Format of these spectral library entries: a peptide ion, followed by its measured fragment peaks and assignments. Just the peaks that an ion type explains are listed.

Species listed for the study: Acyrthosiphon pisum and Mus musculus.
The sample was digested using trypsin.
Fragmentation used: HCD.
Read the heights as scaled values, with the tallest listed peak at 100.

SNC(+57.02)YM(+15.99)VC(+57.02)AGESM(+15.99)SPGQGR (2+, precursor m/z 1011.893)
112.087 4 Imm-R-NH3
133.043 34 Imm-C(cam)
136.076 13 Imm-Y
175.119 14 y1+
202.082 15 b2+
232.140 23 y2+
334.118 6 a3+
345.087 4 b3-NH3+
360.199 4 y3+
362.113 36 b3+
389.146 4 internal-M(+15.99)SPG
407.139 9 internal-M(+15.99)VC(+57.02)
410.174 7 internal-YM(+15.99)V
417.221 6 y4+
438.144 5 internal-NC(+57.02)Y
471.137 22 internal-C(+57.02)YM(+15.99)
497.181 4 a4+
497.247 13 y5-NH3+
508.150 5 b4-NH3+
514.273 69 y5+
525.177 11 b4+
570.206 5 internal-C(+57.02)YM(+15.99)V
584.279 8 y6-NH3+
585.181 5 internal-NC(+57.02)YM(+15.99)
601.305 30 y6+
608.214 5 b5-CH4SO+
655.181 7 b5-NH3+
672.211 16 b5+
684.343 6 y7-CH4SO+
707.281 9 b6-CH4SO+
748.340 5 y7+
771.282 8 b6+
771.373 31 y8-CH4SO+
835.372 28 y8+
900.415 8 y9-CH4SO+
957.439 59 y10-CH4SO+
964.414 7 y9+
1021.437 38 y10+
1028.476 50 y11-CH4SO+
1092.474 32 y11+
1188.507 100 y12-CH4SO+
1234.495 5 y12-H2O+
1252.504 51 y12+
1287.574 49 y13-CH4SO+
1334.542 21 y13-NH3+
1351.572 27 y13+
1434.611 23 y14-CH4SO+
1498.604 7 y14+
1597.670 7 y15-CH4SO+
Probability: 0.99

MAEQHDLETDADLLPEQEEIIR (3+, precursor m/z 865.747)
110.071 23 Imm-H
175.090 5 a2+
175.119 22 y1+
187.071 5 internal-DA
199.108 8 internal-PE-CO
201.124 4 internal-DL-CO
203.085 3 b2+
217.082 5 internal-TD
227.103 9 internal-PE
229.118 3 internal-DL
288.119 2 internal-TDA
288.203 4 y2+
302.099 4 internal-DAD
355.162 4 internal-PEQ
401.287 4 y3+
403.146 5 internal-TDAD
484.204 4 internal-PEQE
507.267 14 y8++
530.331 6 y4+
569.251 3 a5+
576.735 3 b10-H2O++
585.741 8 b10++
597.245 6 b5+
613.247 7 internal-PEQEE
621.259 3 b11++
659.372 6 y5+
669.767 2 b12-H2O++
678.772 4 b12++
712.272 10 b6+
726.331 3 internal-PEQEEI
770.405 3 y6-NH3+
787.431 16 y6+
825.355 11 b7+
898.462 3 y7-H2O+
916.474 14 y7+
954.399 15 b8+
996.503 4 y8-NH3+
1013.527 100 y8+
1055.449 2 b9+
1126.613 8 y9+
1170.471 6 b10+
1241.515 2 b11+
1338.532 3 b12-H2O+
1356.538 24 b12+
1469.621 5 b13+
Probability: 0.99

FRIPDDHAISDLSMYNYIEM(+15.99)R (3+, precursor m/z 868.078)
110.071 91 Imm-H
120.081 15 Imm-F
136.076 21 Imm-Y
158.092 6 y1-NH3+
175.119 29 y1+
201.123 7 internal-IS
253.093 5 internal-DH
258.156 12 y2-CH4SO+
278.113 6 internal-YN
287.150 10 b2-NH3+
304.177 9 b2+
322.154 6 y2+
324.130 6 internal-DHA
417.261 7 b3+
432.211 6 b7-H2O++
441.217 100 b7++
451.197 7 y3+
467.730 6 b8-H2O++
476.735 73 b8++
500.283 8 y4-CH4SO+
533.277 21 b9++
567.788 8 b10-H2O++
576.794 12 b10++
625.301 16 b11-H2O++
629.340 29 b5+
634.307 55 b11++
663.346 12 y5-CH4SO+
690.849 6 b12++
691.353 6 b12++ isotope
725.359 19 b13-H2O++
727.345 7 y5+
734.365 11 b13++
744.367 98 b6+
777.390 25 y6-CH4SO+
841.387 11 y6+
881.426 20 b7+
924.474 6 a8+
940.452 34 y7-CH4SO+
952.464 15 b8+
1004.450 11 y7+
1065.544 6 b9+
1071.493 22 y8-CH4SO+
1158.525 41 y9-CH4SO+
1222.516 10 y9+
1267.606 11 b11+
1271.605 13 y10-CH4SO+
1386.635 12 y11-CH4SO+
1473.667 32 y12-CH4SO+
1537.667 6 y12+
1586.752 9 y13-CH4SO+
Probability: 0.99